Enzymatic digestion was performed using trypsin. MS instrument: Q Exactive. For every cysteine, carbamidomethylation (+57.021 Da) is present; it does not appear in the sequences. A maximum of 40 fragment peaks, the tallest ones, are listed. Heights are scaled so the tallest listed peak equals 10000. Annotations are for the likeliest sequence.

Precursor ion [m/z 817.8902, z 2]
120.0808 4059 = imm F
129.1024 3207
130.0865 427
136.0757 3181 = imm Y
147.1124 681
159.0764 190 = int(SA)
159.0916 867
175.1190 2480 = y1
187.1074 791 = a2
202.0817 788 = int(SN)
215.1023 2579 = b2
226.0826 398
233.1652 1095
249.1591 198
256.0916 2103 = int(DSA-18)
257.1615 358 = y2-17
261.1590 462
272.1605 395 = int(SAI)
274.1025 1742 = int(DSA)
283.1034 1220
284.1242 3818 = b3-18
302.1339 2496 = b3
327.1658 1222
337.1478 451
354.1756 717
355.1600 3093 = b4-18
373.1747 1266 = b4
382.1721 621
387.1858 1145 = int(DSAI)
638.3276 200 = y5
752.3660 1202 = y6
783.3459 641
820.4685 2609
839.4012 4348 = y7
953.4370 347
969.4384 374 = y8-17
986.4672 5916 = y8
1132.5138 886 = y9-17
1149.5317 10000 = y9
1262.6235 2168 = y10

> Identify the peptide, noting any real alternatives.
VDSAIYFSNSNYVR
Confidence: 0.99

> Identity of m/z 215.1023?
Peak at m/z 215.1023, assigned b2: the first 2 residues (VD), charge 1+.

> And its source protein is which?
Sulfate transporter 1.1 (SULTR1;1, Q9SAY1), residues 532 to 545 (other genes whose proteins hold it: 11).